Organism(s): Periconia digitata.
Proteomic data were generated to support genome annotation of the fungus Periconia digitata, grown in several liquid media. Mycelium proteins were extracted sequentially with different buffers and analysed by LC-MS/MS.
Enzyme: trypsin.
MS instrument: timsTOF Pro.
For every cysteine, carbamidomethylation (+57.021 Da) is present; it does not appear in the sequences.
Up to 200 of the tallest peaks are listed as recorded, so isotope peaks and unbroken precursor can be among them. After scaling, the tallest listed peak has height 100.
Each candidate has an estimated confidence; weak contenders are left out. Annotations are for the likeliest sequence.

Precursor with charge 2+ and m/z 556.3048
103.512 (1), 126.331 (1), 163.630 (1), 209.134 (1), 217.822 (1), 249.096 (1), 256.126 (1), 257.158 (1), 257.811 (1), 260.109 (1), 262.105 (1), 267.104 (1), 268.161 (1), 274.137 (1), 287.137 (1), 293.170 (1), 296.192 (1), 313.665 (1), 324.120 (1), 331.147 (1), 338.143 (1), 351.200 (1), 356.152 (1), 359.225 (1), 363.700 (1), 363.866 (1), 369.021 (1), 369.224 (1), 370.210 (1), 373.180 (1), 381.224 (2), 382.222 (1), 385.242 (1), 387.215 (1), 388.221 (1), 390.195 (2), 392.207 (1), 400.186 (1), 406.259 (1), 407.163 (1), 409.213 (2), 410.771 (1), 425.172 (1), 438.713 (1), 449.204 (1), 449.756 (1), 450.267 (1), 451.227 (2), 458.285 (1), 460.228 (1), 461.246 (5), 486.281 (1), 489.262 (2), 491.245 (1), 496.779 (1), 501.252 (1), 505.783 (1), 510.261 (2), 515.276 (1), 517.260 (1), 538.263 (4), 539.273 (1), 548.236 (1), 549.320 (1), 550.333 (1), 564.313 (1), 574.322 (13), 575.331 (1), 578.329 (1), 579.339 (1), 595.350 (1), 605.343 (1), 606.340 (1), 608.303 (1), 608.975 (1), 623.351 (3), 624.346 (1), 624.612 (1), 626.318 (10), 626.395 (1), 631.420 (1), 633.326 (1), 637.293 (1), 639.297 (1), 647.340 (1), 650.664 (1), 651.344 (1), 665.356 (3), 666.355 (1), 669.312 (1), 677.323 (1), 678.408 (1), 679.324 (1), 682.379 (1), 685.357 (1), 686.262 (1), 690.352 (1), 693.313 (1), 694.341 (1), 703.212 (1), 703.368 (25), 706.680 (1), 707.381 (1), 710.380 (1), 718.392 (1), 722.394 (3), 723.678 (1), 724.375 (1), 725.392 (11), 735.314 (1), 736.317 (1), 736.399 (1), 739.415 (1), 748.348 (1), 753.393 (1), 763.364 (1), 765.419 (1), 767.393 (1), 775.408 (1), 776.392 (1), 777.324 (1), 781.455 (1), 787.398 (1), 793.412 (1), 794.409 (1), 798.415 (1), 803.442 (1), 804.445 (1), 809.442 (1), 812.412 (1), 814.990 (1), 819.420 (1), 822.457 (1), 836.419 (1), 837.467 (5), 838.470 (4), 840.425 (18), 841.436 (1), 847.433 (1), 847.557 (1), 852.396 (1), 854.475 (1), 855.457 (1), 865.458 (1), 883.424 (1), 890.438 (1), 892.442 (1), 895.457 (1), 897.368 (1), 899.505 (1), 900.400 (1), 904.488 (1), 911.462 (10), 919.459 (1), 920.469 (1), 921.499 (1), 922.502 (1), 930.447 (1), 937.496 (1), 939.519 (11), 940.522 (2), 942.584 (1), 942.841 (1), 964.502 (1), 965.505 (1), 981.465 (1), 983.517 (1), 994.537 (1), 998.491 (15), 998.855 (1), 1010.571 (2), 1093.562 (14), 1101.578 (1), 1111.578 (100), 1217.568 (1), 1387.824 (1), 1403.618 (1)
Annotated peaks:
390.20: y3
489.26: y4
626.32: y5
313.67: y5++
725.39: y6
939.52: y8
1010.57: y9
505.78: y9++
274.14: b3
387.22: b4
486.28: b5
623.35: b6
257.16: y2-H2O
608.30: y5-H2O
707.38: y6-H2O
921.50: y8-H2O
496.78: y9-H2O++
256.13: b3-H2O
605.34: b6-H2O
819.42: b8-H2O
359.23: a4
595.35: a6
388.22: b4 isotope
922.50: y8-H2O isotope
940.52: y8 isotope
Top candidate: TATLVHVDQK (0.99)
Modifications: none
Chemical formula: C48H82N14O16
Theoretical neutral mass: 1110.6033 Da
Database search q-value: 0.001
Protein: ML-like domain-containing protein (PDIGIT_LOCUS8305, A0A9W4XRU7)
Organism: Periconia digitata
Residues the ladder does not order: D8-K10